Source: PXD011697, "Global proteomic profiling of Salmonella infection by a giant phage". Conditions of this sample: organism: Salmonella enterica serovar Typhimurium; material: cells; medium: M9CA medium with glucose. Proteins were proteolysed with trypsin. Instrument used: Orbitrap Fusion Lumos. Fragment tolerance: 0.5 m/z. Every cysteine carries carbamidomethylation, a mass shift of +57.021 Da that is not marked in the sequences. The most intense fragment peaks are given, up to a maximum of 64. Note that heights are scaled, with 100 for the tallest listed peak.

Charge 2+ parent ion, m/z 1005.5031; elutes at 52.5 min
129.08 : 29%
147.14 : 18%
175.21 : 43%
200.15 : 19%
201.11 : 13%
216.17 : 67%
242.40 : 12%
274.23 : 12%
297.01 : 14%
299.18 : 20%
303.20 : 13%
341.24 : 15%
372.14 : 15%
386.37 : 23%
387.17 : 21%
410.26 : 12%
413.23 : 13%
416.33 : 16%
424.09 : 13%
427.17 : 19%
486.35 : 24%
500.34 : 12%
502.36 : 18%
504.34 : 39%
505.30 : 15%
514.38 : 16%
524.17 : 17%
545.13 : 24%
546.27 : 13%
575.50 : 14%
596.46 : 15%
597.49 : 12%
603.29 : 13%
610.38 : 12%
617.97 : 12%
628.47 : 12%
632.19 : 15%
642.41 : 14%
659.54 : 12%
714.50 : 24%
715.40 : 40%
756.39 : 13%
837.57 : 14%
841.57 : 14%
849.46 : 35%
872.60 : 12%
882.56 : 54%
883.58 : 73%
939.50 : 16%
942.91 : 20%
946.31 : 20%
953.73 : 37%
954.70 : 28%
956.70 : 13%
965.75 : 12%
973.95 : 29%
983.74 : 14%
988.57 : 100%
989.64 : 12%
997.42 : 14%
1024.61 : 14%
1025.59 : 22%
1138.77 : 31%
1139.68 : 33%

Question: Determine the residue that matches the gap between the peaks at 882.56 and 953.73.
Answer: Difference 71.17, in line with alanine (A) (residue mass 71.04).

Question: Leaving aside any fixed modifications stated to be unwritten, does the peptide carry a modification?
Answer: No.

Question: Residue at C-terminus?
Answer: Arginine [R].

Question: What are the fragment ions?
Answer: 175.21 y1 +R, 486.35 y4 +TPL, 714.50 y6 +PM, 882.56 y8 +PA, 953.73 y9 +A, 1024.61 y10 +A, 1138.77 y11 +N, 216.17 b2 +SQ, 416.33 b4 +VT, 872.60 b8, 642.41 b6-NH3, 756.39 b7-NH3, 954.70 y9 iso1

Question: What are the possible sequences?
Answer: SQVTENNVNAAPAPMTPLR - confident, 99%

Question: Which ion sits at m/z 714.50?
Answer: Peak m/z 714.50 -> y6: the last 6 residues (PMTPLR), charge 1+.

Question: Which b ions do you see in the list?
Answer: b2, b4 and b8.